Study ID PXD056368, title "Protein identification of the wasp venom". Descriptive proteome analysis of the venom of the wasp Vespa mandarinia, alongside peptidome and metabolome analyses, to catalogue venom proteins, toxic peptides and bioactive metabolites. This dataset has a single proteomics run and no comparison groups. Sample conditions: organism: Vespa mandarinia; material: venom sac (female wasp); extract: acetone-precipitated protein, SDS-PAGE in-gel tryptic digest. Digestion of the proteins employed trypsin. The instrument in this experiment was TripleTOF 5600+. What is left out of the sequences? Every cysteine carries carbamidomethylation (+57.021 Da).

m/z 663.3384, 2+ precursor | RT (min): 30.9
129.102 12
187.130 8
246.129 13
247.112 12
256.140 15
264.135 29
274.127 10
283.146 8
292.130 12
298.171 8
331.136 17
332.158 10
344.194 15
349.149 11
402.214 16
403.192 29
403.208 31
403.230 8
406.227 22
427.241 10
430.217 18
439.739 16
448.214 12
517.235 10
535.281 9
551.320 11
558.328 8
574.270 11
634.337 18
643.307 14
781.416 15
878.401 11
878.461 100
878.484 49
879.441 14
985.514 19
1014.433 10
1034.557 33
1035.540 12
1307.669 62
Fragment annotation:
- 406.227: y4
- 535.281: y5
- 634.337: y6
- 781.416: y7
- 878.461: y8
- 439.739: y8^2+
- 1034.557: y10
- 292.130: b2
- 349.149: b3
- 448.214: b4
- 129.102: y1-H2O
- 331.136: b3-H2O
- 430.217: b4-H2O
- 264.135: a2
- 344.194: internal VPF
Hits:
- QYGVPFVETSAK, probability 0.99
Chemical formula: C61H92N14O19; Precursor error: -3.1 ppm; Bonds covered: 7 of 11; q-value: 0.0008; Neutral mass: 1324.662 Da; Order taken from the database: Q1-Y2, T9-K12